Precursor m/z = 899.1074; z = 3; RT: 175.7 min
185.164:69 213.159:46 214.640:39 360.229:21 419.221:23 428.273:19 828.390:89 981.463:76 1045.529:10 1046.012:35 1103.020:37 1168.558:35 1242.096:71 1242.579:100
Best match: VIFMDKGEIVEQAAPDDFFDRPR (90%)
Modifications: none; Formula: C121H183N31O37S; Theoretical neutral mass: 2694.3112 Da; Precursor mass error: -4.0 ppm; Share of listed intensity explained: 80%; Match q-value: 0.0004; Source protein: Amino acid ABC transporter-ATP-binding subunit (yhdZ, Q88NB2); Protein positions: 219-241; Observed mass: 2694.300 Da; Stretches of unproven order: V1-I2, G7-D17, F18-D20, R21-R23
Fragment ions:
185.164: a2
213.159: b2
214.640: y3^2
360.229: b3
419.221: y6^2
428.273: y3
828.390: y21^3
981.463: y17^2
1045.529: y18^2
1103.020: y19^2
1168.558: y20^2
1242.096: y21^2

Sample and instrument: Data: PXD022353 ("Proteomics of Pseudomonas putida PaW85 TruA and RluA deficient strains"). Species sampled: Pseudomonas putida KT2440. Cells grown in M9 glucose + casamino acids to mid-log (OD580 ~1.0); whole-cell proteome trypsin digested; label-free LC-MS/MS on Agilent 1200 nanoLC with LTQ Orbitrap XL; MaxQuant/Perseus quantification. Experimental condition: strain: PaW85 (KT2440 isogenic); material: whole cells; genotype: rluA deletion; medium: M9 glucose + casamino acids; time: mid-log phase. Protease used: trypsin. Run on LTQ Orbitrap XL.